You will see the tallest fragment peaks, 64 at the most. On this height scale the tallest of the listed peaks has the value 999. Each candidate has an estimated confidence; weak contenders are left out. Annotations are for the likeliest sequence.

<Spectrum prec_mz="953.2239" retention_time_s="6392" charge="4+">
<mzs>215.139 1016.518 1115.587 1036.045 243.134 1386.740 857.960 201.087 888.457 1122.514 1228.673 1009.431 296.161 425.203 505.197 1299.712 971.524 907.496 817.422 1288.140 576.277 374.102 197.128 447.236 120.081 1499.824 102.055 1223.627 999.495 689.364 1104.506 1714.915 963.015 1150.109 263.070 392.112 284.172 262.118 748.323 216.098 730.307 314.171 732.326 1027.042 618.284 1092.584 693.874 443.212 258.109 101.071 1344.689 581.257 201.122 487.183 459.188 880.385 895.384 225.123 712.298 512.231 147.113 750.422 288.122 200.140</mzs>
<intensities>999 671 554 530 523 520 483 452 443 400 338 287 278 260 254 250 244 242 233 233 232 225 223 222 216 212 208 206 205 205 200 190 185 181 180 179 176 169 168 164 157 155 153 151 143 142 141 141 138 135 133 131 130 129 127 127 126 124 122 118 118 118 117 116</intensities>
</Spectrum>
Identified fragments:
147.113	y1
284.172	y2
447.236	y3
576.277	y4
689.364	y5
817.422	y6
888.457	y7
1016.518	y8
1115.587	y9
1228.673	y10
1299.712	y11
1386.740	y12
693.874	y12++
1499.824	y13
750.422	y13++
1714.915	y15
857.960	y15++
907.496	y16++
971.524	y17++
1036.045	y18++
1092.584	y19++
1150.109	y20++
1223.627	y21++
1288.140	y22++
1344.689	y23++
243.134	b2
314.171	b3
443.212	b4
748.323	b7
895.384	b8
1009.431	b9
1122.514	b10
999.495	y8-NH3
963.015	y17-NH3++
1027.042	y18-H2O++
225.123	b2-H2O
296.161	b3-H2O
425.203	b4-H2O
512.231	b5-H2O
730.307	b7-H2O
1104.506	b10-H2O
102.055	a1
215.139	a2
201.087	int AE
201.122	int LS
216.098	int SQ
258.109	int EQ
262.118	int FN
263.070	int M[Oxidation]D
288.122	int AES
374.102	int EM[Oxidation]D-H2O
392.112	int EM[Oxidation]D
505.197	int LEM[Oxidation]D
101.071	imm(Q)
120.081	imm(F)
Top hit: EIAESSMFNLLEM[Oxidation]DIEQVSQLSALVQAQLEYHK (prob. 99%)
Modified residues: oxidation on M13; Precursor mass error: +3.3 ppm; Matched intensity: 92%; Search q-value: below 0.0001; Taxon: Mus musculus; Neutral mass: 3808.866 Da; Order taken from the database: E1-I2, S5-M7, S19-Q20

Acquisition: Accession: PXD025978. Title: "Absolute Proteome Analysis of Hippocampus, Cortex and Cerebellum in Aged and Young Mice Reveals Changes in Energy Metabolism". The sample originates from Mus musculus. Sample conditions: strain: C57BL/10J; extract: SDS lysate, MED FASP LysC and trypsin digest. Protein digestion was performed with trypsin. The mass spectrometer used was Q Exactive HF, with HCD as the fragmentation method.